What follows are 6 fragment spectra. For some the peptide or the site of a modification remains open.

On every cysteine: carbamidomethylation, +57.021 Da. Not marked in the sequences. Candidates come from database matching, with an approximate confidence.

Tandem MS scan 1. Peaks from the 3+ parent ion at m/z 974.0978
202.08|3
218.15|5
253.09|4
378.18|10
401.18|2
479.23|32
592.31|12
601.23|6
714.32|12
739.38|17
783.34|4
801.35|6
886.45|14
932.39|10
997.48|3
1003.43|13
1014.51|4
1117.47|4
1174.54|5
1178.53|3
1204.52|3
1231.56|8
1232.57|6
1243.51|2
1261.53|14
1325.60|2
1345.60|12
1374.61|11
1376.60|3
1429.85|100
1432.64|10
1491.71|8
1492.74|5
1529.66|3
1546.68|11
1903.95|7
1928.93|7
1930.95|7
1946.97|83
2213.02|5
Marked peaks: 218.15: y2; 378.18: y3; 479.23: y4; 592.31: y5; 739.38: y6; 886.45: y7; 1014.51: y8; 1174.54: y9; 1231.56: y10; 1345.60: y11; 1432.64: y12; 1546.68: y13; 253.09: b2; 601.23: b6; 714.32: b7; 801.35: b8; 401.18: b8++; 932.39: b9; 1003.43: b10; 1117.47: b11; 1261.53: b13; 1374.61: b14; 997.48: y8-NH3; 1529.66: y13-NH3; 1325.60: y25-H2O++; 783.34: b8-H2O; 1243.51: b13-H2O; 202.08: NS internal
What it could be:
1. HDGAGYLSMANSGINSNGCQFFITCAK | 99%
Formula: C123H186N36O41S3 | Calculated mass: 2919.2738 Da | Explained intensity: 50% | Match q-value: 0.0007 | Organism: Nematostella vectensis

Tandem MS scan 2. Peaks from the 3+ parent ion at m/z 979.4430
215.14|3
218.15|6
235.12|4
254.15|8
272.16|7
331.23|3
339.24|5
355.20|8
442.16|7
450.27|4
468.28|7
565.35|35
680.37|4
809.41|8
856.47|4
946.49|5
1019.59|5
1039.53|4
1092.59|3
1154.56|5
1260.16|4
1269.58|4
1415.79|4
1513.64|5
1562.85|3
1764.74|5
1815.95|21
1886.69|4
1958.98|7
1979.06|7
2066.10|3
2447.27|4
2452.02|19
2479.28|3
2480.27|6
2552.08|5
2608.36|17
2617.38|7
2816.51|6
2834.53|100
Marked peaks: 218.15: y2; 331.23: y3; 565.35: y5; 680.37: y6; 809.41: y7; 1039.53: y9; 1154.56: y10; 1269.58: y11; 1513.64: y13; 2552.08: y23; 272.16: b3; 254.15: b3-H2O; 468.28: b5-H2O; 442.16: PDGGD internal
What it could be:
1. LGTITPDGGDVFSYDEDDMVEDPHLAK | 90%
Formula: C127H190N30O48S | Calculated mass: 2935.3069 Da | Explained intensity: 30% | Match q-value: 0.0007 | Organism: Nematostella vectensis

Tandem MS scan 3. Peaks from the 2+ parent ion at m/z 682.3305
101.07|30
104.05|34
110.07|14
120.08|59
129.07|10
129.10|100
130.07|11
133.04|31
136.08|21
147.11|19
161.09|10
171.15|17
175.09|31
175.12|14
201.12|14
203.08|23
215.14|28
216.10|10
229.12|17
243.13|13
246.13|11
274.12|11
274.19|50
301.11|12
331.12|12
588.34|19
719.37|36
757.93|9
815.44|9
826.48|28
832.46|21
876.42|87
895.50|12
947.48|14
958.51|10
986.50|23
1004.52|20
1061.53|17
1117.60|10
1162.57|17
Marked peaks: 147.11: y1; 832.46: y7; 243.13: b2; 129.10: y1-H2O; 815.44: y7-NH3; 215.14: a2; 133.04: imm(C(cam))
What it could be:
1. LEECTWLIDGK | 90%
Formula: C60H94N14O20S | Calculated mass: 1362.6490 Da | Explained intensity: 24% | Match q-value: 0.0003 | Organism: Nematostella vectensis

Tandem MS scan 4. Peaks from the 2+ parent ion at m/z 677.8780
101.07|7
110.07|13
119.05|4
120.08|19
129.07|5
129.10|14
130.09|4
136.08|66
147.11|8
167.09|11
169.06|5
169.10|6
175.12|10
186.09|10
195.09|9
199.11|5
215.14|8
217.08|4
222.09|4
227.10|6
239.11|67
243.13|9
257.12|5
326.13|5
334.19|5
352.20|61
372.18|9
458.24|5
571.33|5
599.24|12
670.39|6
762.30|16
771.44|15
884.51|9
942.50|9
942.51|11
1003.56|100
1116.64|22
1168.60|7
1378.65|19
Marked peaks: 175.12: y1; 1003.56: y9; 1116.64: y10; 239.11: b2; 352.20: b3; 670.39: y6-H2O; 334.19: b3-H2O; 169.10: PA internal; 215.14: LT internal; 110.07: imm(H); 120.08: imm(F)
What it could be:
1. THLPAFVEALTR | 90%
Formula: C62H99N17O17 | Calculated mass: 1353.7405 Da | Explained intensity: 52% | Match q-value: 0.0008 | Organism: Nematostella vectensis

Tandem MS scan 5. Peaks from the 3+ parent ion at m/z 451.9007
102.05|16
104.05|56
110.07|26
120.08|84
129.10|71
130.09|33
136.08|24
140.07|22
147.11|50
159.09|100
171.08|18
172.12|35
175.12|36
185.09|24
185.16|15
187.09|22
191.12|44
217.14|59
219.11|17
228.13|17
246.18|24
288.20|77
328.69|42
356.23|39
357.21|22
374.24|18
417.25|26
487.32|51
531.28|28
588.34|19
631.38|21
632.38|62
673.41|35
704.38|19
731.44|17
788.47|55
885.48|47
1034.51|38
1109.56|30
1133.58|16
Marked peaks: 147.11: y1; 1109.56: y8; 129.10: y1-H2O; 130.09: y1-NH3; 217.14: a2; 102.05: imm(E); 104.05: imm(M); 136.08: imm(Y); 159.09: imm(W)
What it could be:
1. MINEEYKIWK | 60%

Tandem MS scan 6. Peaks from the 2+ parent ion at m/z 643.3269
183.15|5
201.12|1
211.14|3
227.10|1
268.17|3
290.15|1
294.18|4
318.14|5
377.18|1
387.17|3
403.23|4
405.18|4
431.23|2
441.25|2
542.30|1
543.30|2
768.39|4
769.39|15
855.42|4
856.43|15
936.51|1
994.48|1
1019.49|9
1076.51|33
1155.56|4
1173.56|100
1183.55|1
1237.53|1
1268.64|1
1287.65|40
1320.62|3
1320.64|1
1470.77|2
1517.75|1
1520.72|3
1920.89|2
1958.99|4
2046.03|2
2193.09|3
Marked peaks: 294.18: y2; 441.25: y3; 542.30: y4; 768.39: y6; 855.42: y7; 211.14: b2; 268.17: b3; 431.23: b4; 183.15: a2; 403.23: a4
What it could be:
1. LPGYSPETFFK | 90%
Formula: C63H88N12O17 | Calculated mass: 1284.6390 Da | Explained intensity: 11% | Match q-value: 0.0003 | Organism: Nematostella vectensis

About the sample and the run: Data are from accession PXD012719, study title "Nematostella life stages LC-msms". The sample originates from Nematostella vectensis. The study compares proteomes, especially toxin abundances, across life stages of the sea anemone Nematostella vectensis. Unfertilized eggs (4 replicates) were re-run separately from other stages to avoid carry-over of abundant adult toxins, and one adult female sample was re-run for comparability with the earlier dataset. The protease used was trypsin. What were the spectra measured on? Q Exactive. These are deconvoluted peaks, so an ion of higher charge, the precursor included, can appear at its 1+ m/z.